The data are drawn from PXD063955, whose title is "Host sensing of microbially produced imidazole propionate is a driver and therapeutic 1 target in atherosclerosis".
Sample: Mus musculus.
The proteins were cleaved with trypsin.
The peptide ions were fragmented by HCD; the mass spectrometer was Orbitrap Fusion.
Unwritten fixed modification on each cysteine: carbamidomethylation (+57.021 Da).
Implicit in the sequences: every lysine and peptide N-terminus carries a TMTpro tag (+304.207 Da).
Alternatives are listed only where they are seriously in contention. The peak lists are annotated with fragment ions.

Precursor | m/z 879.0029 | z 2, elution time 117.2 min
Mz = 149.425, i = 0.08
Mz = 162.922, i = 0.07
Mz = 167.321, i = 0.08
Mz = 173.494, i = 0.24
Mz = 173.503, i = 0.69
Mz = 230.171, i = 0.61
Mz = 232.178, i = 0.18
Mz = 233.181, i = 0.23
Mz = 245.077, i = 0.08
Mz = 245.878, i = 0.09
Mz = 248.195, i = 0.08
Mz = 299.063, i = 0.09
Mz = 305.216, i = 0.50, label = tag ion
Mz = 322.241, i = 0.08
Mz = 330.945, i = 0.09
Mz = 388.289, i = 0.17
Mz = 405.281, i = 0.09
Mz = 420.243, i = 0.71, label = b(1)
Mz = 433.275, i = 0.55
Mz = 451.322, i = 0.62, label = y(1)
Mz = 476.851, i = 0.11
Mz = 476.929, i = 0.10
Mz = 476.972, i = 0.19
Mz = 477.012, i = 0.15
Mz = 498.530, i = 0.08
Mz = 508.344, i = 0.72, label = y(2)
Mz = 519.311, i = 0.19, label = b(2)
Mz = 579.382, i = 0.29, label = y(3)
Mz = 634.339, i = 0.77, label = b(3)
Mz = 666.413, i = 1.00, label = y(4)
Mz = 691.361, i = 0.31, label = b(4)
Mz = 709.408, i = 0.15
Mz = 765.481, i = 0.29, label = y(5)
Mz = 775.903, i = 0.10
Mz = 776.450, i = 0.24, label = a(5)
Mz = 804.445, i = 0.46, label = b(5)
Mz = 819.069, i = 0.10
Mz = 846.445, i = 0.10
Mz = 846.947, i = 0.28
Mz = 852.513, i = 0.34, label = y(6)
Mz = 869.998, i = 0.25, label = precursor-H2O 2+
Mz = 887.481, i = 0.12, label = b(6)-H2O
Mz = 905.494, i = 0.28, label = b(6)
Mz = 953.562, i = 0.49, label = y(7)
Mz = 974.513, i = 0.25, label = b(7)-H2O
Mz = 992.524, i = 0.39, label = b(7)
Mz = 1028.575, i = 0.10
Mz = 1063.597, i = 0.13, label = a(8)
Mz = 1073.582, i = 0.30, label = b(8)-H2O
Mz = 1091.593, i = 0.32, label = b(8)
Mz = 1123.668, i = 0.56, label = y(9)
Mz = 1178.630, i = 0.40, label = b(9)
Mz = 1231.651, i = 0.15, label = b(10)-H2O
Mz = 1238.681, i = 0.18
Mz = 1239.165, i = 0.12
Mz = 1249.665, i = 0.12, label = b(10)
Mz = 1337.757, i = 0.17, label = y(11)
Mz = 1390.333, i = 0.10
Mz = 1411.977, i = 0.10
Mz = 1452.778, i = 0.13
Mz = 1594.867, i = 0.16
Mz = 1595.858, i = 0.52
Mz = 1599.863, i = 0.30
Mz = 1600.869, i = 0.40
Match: DVDGLTSVSAGK
Posterior probability: 99%
Formula: C63[13C]14H131N15[15N]4O26
Monoisotopic mass: 1755.9864 Da
Precursor mass error: +2.8 ppm
Matched intensity: 60%
Cleavages seen: 11 of 11
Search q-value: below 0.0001
Source protein: C-1-tetrahydrofolate synthase, cytoplasmic (Mthfd1, Q922D8)
Organism: Mus musculus
Precursor neutral mass: 1755.991 Da
Residues the ladder does not order: none